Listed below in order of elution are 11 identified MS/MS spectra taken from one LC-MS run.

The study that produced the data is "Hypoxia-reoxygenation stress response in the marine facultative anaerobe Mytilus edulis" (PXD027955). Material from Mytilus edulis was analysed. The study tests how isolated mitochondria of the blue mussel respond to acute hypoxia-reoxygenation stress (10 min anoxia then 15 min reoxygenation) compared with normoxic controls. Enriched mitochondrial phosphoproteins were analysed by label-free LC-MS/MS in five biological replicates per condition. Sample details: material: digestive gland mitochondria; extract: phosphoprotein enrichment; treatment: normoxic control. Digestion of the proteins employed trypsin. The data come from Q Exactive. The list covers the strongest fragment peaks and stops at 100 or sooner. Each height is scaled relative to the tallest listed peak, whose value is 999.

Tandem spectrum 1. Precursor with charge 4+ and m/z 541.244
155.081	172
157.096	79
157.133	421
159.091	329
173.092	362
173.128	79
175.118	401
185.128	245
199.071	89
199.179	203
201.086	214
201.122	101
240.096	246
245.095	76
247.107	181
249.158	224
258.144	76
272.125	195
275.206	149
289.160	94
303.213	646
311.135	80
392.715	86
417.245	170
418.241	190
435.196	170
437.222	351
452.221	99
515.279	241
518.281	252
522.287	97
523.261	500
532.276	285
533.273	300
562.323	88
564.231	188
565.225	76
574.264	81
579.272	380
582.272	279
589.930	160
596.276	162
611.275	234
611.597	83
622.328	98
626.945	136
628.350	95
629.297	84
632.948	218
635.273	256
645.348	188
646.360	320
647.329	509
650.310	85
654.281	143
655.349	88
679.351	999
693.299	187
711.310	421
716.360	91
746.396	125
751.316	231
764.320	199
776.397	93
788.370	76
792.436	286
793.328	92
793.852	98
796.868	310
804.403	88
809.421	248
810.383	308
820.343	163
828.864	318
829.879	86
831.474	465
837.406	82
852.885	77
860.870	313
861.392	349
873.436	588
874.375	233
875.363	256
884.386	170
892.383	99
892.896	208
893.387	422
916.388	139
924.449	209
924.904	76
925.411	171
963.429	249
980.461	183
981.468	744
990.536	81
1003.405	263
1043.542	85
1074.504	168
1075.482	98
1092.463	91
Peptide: LAEQAERYDEM(ox)VEC(cam)M(ox)KK, 0.90
Modified residues: oxidation on M11, carbamidomethylation on C14 and oxidation on M15 | Elemental formula: C88H144N24O33S3 | Order not shown by the fragments: L1-A2, A5-M11, C14-M15
Peak identities:
y2 275.206
y4 582.272
y5 711.310
y6 810.383
y13(2+) 860.870
y14(2+) 924.904
b2 185.128
y5-18 693.299
y13-64(2+) 828.864
y14-64(2+) 892.896
y14-17(2+) 916.388
a2 157.133

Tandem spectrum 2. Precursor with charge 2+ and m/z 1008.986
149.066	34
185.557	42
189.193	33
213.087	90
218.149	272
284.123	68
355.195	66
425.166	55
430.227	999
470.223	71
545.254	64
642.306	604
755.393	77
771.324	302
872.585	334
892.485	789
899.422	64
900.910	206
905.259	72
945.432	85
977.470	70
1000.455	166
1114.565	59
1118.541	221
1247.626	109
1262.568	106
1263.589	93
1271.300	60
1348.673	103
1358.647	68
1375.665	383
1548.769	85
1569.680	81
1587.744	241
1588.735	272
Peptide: KPEDWDKPEHIPDPDAK, 0.99
Modified residues: none | Elemental formula: C90H133N23O30 | Order not shown by the fragments: K1-E3, W5-D6, P8-H10, P14-D15, A16-K17
Peak identities:
y2 218.149
y4 430.227
y5 545.254
y6 642.306
y7 755.393
y10 1118.541
b3 355.195
b4 470.223
b6 771.324
b7 899.422
b10 1262.568
b11 1375.665
b13 1587.744
int(PD) 213.087
int(PDA) 284.123
int(PDPD) 425.166
b13 iso1 1588.735

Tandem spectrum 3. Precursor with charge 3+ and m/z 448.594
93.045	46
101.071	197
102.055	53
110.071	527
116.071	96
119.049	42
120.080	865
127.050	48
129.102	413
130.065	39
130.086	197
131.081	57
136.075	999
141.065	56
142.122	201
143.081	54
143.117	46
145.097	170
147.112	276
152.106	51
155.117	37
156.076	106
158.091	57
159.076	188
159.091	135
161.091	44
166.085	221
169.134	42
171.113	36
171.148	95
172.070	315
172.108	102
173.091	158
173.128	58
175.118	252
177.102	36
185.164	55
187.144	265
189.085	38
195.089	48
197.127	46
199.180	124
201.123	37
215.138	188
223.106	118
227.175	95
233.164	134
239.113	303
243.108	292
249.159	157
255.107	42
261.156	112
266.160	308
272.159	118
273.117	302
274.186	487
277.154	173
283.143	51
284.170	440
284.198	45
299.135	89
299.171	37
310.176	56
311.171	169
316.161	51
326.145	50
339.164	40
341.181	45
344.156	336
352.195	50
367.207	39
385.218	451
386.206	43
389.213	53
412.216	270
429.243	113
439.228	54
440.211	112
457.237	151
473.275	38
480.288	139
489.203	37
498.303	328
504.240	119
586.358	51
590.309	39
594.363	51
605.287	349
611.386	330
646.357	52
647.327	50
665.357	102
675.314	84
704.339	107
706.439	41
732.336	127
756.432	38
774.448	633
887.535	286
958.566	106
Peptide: ITGNALYILTHK, 0.99
Modified residues: none | Elemental formula: C62H102N16O17 | Order not shown by the fragments: I1-T2
Peak identities:
y1 147.112
y2 284.170
y3 385.218
y4 498.303
y5 611.386
y6 774.448
y7 887.535
y8 958.566
b2 215.138
b3 272.159
b4 386.206
b5 457.237
y1-18 129.102
y1-17 130.086
y2-18 266.160
y3-18 367.207
y4-18 480.288
y5-17 594.363
y6-18 756.432
b2-18 197.127
b5-18 439.228
b5-17 440.211
a2 187.144
a5 429.243
int(GNA) 243.108
int(TGN-18) 255.107
int(TGN) 273.117
int(NAL) 299.171
int(TGNA) 344.156
int(LTH) 352.195
imm(H) 110.071
imm(Y) 136.075

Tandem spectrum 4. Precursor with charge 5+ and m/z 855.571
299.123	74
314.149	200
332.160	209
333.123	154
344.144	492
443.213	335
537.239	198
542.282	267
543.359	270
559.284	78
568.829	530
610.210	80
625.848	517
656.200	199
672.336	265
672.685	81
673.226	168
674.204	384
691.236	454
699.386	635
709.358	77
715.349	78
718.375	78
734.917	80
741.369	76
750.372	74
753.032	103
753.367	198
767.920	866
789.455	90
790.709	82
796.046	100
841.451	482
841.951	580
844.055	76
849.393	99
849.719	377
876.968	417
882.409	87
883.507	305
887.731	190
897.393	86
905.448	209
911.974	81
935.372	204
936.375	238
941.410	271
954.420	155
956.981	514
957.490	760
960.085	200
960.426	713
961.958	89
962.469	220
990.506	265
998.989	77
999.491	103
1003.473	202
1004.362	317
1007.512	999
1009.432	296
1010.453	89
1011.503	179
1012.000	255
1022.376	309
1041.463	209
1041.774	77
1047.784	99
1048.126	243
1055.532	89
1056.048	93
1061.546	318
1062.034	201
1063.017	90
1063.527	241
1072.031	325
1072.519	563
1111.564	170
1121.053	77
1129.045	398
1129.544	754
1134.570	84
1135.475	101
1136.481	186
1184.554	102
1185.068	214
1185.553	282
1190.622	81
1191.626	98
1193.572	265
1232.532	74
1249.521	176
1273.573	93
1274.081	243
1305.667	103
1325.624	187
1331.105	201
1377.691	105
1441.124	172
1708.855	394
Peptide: GAGM(ox)DNEPFSINFGC(cam)DC(cam)ENETC(cam)AFHFNPRPNEGVVIR, 0.99
Modified residues: oxidation on M4, carbamidomethylation on C15, carbamidomethylation on C17 and carbamidomethylation on C22 | Elemental formula: C180H265N53O61S4 | Order not shown by the fragments: G1-M4, D5-E7, P8-F9, G14-C15, P28-R29, P30-E32, G33-R37
Peak identities:
y5 543.359
y8 883.507
y10(2+) 568.829
y11(2+) 625.848
y12(2+) 699.386
y13(2+) 767.920
y14(2+) 841.451
y15(2+) 876.968
y16(2+) 956.981
y17(2+) 1007.512
y18(2+) 1072.031
y19(2+) 1129.045
y19(3+) 753.032
y20(2+) 1193.572
y20(3+) 796.046
y21(2+) 1273.573
y21(3+) 849.393
y22(2+) 1331.105
y22(3+) 887.731
y24(3+) 960.085
b4 333.123
b7 691.236
b9 935.372
b10 1022.376
b11 1135.475
b12 1249.521
y17-17(2+) 998.989
y18-18(2+) 1063.017
y18-17(2+) 1063.527
y20-18(2+) 1184.554
y20-17(2+) 1185.068
b7-18 673.226
b7-17 674.204
b10-18 1004.362
int(PFS-18) 314.149
int(PFS) 332.160
int(PFSIN) 559.284
y19(3+) iso1 753.367
y14(2+) iso1 841.951
b9 iso1 936.375
y16(2+) iso1 957.490
y17-17(2+) iso1 999.491
y19(2+) iso1 1129.544
y21(2+) iso1 1274.081

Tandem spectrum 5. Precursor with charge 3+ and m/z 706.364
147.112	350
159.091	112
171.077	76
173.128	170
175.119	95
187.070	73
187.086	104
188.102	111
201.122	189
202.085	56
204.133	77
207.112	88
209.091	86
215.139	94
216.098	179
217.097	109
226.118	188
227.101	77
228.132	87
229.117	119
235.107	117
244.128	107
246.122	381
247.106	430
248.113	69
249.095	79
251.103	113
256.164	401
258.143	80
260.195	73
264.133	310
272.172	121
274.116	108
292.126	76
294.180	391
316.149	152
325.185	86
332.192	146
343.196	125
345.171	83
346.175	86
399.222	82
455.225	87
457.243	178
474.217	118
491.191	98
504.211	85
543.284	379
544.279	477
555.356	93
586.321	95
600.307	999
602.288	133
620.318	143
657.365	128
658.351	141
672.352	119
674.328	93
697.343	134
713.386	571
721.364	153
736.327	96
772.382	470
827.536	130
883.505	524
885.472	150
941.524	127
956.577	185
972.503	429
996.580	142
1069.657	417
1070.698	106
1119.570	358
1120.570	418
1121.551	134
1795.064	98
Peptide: NTSFAVESGEVLGLLGPNGAGK, 0.90
Modified residues: none | Elemental formula: C92H149N25O32 | Order not shown by the fragments: N1-T2, S3-V11, G13-L14, P17-N18, G19-A20
Peak identities:
y1 147.112
y2 204.133
y4 332.192
y6 543.284
y7 600.307
y8 713.386
y10 883.505
y11 996.580
b2 216.098
y3-17 258.143
b5-17 504.211
b6-18 602.288
a2 188.102
int(VES) 316.149
int(GEVL) 399.222
Probably co-isolated: DKVLEILAQIAAK, charge 2, m/z 706.43; its peaks: b2 244.128, b3 343.196, y8 827.536, y9 956.577, y10 1069.657

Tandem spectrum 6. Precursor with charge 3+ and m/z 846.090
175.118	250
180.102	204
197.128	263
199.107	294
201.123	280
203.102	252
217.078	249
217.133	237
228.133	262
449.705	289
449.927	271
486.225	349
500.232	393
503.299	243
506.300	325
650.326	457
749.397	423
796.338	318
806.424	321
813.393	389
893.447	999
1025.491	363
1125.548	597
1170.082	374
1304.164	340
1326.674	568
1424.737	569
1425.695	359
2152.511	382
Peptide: TPTYGDLNHLVSLTMSGVTTC(cam)LR, 0.90
Modified residues: carbamidomethylation on C21 | Elemental formula: C108H178N30O36S2 | Order not shown by the fragments: T1-P2, T3-H9, V11-L13, T14-M15, T19-L22
Peak identities:
y1 175.118
y5 650.326
y6 749.397
y7 806.424
y8 893.447
y10 1125.548
y13 1424.737
b2 199.107
b9(2+) 500.232
b15-18(2+) 813.393
int(SL) 201.123
int(TT) 203.102
int(LN) 228.133

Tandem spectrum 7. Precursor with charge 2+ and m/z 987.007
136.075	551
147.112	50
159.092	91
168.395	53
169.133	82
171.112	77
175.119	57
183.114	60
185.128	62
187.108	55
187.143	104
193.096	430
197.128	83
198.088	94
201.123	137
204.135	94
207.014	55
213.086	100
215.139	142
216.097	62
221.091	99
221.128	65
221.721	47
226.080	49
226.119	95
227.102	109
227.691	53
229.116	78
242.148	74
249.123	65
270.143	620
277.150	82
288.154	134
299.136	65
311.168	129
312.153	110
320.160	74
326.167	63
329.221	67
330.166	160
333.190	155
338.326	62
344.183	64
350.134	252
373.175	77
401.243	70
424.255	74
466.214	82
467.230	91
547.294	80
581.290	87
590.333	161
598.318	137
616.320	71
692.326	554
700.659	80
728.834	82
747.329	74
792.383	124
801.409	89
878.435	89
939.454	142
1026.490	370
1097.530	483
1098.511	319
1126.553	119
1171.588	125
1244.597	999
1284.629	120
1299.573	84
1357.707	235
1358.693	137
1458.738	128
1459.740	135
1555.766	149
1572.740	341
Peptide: SSLLNTIFASFSDEKWK, 0.99
Modified residues: none | Elemental formula: C91H137N21O28 | Order not shown by the fragments: S1-L3, S12-D13, E14-K15
Peak identities:
y1 147.112
y2 333.190
y4 590.333
y6 792.383
y7 939.454
y8 1026.490
y9 1097.530
y10 1244.597
y12 1458.738
y13 1572.740
b3 288.154
b4 401.243
b6 616.320
y13-17 1555.766
b3-18 270.143
b6-18 598.318
int(FSD) 350.134
imm(W) 159.092
y12 iso1 1459.740

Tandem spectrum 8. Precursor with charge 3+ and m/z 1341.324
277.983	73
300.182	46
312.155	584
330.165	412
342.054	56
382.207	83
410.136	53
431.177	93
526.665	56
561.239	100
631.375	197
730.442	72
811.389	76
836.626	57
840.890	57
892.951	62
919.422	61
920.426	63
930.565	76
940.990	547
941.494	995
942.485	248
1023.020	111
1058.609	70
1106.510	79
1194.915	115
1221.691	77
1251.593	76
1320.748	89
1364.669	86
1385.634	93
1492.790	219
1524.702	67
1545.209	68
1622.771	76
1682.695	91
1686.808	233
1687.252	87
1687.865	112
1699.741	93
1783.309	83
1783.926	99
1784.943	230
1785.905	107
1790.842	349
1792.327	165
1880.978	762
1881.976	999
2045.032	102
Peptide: ESLLPIGNSFTSDNTESWYPPGHGDVYQSLVNSGLLK, 0.90
Modified residues: none | Elemental formula: C180H269N45O60 | Order not shown by the fragments: E1-L3, L4-Y19, P21-H23, G24-D25, S29-L30, N32-K37
Peak identities:
y6 631.375
y7 730.442
y9 930.565
y10 1058.609
y11 1221.691
y12 1320.748
y14 1492.790
y17 1783.926
y18 1880.978
y18(2+) 940.990
b3 330.165
b3-18 312.155
int(PIGN) 382.207
int(PPGHGD) 561.239
y18(2+) iso1 941.494
y18 iso1 1881.976

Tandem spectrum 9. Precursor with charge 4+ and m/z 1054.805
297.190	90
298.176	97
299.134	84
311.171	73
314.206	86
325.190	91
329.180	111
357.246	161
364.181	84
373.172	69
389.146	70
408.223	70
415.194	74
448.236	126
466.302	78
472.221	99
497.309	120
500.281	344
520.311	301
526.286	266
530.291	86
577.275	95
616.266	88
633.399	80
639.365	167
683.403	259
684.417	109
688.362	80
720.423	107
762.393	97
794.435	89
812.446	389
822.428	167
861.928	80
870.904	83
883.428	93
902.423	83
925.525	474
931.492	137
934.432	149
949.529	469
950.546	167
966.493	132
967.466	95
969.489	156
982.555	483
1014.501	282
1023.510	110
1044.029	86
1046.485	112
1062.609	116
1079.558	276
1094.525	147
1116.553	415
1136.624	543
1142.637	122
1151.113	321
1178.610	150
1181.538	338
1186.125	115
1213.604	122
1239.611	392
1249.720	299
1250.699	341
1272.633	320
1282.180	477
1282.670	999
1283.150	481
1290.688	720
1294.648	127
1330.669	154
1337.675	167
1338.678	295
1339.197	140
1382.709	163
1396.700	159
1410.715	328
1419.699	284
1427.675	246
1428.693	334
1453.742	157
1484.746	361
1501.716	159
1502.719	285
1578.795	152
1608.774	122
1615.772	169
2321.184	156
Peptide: TGKPLSVELGPGIM(ox)GSIFDGIQRPLADIC(cam)DITQSIYIPK, 0.90
Modified residues: oxidation on M14 and carbamidomethylation on C29 | Elemental formula: C188H307N47O58S2 | Order not shown by the fragments: T1-L5, S6-V7, P11-G12, F18-D19, G20-L25, A26-I28, C29-D30, T32-Q33, I37-K39
Peak identities:
y3 357.246
y4 520.311
y5 633.399
y6 720.423
y8 949.529
y9 1062.609
y11 1337.675
y20(2+) 1151.113
y22(2+) 1282.180
y23(2+) 1338.678
y25(2+) 1410.715
y32(3+) 1178.610
b5 497.309
b7 683.403
b8 812.446
b9 925.525
b10 982.555
b12 1136.624
b13 1249.720
b15 1453.742
b25(2+) 1290.688
b8-18 794.435
b16-17(2+) 762.393
int(PLS) 298.176
int(QSI-18) 311.171
int(QSI) 329.180
int(DIC(cam)) 389.146
int(PGIM(ox)G) 472.221
int(PLSVE) 526.286
int(PLSVEL) 639.365
y22(2+) iso1 1282.670

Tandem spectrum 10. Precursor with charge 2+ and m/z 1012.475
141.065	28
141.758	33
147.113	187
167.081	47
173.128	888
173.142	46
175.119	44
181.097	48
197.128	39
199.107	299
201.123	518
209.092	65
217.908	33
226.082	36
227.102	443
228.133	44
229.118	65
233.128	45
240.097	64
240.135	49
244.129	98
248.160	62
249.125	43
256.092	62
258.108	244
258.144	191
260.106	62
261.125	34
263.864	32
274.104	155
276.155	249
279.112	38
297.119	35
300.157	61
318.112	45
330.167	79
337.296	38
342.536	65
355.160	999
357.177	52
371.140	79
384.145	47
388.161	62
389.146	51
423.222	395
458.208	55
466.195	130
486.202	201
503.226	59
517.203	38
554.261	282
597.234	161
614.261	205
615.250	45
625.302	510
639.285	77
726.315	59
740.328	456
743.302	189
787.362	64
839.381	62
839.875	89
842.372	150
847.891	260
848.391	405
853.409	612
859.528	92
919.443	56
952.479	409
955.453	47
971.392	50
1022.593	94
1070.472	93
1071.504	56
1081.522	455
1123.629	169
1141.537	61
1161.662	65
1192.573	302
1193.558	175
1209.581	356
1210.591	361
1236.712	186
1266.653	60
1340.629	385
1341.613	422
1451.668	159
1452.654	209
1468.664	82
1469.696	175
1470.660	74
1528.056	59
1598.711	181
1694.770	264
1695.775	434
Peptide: SLEPEQMQEVLDAMFEK, 0.99
Modified residues: none | Elemental formula: C87H138N20O31S2 | Order not shown by the fragments: S1-L2, P4-E5
Peak identities:
y1 147.113
y2 276.155
y3 423.222
y4 554.261
y5 625.302
y6 740.328
y7 853.409
y8 952.479
y9 1081.522
y10 1209.581
y11 1340.629
y12 1468.664
y14 1694.770
y14(2+) 847.891
b2 201.123
b3 330.167
y2-18 258.144
y14-17(2+) 839.381
b13-18 1452.654
a2 173.128
int(EP-28) 199.107
int(EP-18) 209.092
int(EP) 227.102
int(EV) 229.118
int(EQ-18) 240.097
int(EQ) 258.108
int(QM) 260.106
int(LDA) 300.157
int(DAM) 318.112
int(PEQ) 355.160
int(QEV) 357.177
int(EQM-18) 371.140
int(EQM) 389.146
int(PEQM) 486.202
int(EQMQ) 517.203
int(PEQMQ) 614.261
int(PEQMQE) 743.302
y14-17(2+) iso1 839.875
y14(2+) iso1 848.391
y10 iso1 1210.591
y14 iso1 1695.775

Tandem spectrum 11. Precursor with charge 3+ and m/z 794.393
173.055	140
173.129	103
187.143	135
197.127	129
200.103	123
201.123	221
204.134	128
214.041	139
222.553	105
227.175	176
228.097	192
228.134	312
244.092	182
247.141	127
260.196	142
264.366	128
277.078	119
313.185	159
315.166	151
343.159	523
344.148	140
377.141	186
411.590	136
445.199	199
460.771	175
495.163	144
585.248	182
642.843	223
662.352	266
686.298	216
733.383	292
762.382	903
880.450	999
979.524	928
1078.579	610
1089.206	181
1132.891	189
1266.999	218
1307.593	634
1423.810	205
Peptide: VQDDEVGDGTTSVVVFAC(cam)ELLK, 0.90
Modified residues: carbamidomethylation on C18 | Elemental formula: C102H165N25O38S | Order not shown by the fragments: V1-Q2, D4-V6, G7-V13, C18-E19, L21-K22
Peak identities:
y2 260.196
y3(2+) 187.143
y5 662.352
y6 733.383
y7 880.450
y8 979.524
y9 1078.579
b2 228.134
b3 343.159
b6 686.298
a3 315.166
int(GD) 173.055
int(LL) 227.175
int(QD) 244.092
int(VF) 247.141